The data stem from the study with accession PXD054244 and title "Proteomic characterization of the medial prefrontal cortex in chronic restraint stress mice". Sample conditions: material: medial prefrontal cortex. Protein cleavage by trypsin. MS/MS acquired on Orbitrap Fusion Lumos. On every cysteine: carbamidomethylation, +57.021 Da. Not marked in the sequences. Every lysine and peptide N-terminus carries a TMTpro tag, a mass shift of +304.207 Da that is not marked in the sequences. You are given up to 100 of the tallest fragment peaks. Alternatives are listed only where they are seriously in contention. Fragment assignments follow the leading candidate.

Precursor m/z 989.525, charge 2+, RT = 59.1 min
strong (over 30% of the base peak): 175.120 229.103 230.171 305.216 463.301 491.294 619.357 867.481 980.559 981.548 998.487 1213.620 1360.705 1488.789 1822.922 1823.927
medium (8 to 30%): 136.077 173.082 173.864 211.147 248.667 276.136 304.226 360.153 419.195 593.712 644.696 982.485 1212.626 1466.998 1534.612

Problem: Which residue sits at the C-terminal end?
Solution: R (arginine).

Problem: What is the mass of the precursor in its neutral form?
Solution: First m/z − 1.00728, then × 2: 1977.035 Da.

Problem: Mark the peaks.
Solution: 175.120 y1 +R, 998.487 y8, 1212.626 y10 +TL, 491.294 b1 +W, 619.357 b2 +Q, 867.481 b4 +FT, 980.559 b5 +L, 463.301 a1, 136.077 Imm-Y, 305.216 tag ion, 1213.620 y10 isotope

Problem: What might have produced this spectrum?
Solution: WQFTLPMMSTLYR
Confidence: very high
Runners-up: none close